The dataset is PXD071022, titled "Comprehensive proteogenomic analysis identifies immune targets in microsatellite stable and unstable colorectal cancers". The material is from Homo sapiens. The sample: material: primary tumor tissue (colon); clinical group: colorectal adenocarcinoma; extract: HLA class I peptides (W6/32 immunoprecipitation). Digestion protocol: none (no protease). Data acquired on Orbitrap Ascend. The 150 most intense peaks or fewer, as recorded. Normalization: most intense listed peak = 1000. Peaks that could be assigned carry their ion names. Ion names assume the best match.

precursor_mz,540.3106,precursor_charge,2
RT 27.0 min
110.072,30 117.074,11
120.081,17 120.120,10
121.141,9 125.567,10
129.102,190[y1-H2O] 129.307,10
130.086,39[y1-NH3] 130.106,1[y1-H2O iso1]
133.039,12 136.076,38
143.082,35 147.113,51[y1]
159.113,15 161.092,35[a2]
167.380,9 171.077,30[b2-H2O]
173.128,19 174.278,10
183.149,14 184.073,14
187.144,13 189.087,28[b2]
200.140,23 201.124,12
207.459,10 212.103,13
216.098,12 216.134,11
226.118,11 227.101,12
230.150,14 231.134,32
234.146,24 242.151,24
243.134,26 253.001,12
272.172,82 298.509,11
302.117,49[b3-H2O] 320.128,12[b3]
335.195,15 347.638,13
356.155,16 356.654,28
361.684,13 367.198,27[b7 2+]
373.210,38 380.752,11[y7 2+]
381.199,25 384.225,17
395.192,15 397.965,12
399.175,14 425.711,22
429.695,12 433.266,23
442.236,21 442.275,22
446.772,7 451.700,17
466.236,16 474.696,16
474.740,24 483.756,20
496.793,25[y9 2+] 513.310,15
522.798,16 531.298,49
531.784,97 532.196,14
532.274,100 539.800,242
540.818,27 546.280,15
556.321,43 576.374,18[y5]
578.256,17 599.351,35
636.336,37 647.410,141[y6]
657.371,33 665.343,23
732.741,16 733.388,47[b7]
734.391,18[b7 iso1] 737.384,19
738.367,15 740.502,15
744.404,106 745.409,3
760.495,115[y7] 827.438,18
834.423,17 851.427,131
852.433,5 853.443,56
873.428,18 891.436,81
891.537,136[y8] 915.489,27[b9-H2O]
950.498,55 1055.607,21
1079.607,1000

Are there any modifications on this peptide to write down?
No modifications to list.

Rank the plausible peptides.
STMLATKTVK
Certainty: high
Apparently also in the isolation window: KVNTGLMTSK/2 at m/z 539.80, with y2 234.146, y3 335.195, y4 466.236, y6 636.336, y7 737.384, b7 744.404, y8 851.427, y9 950.498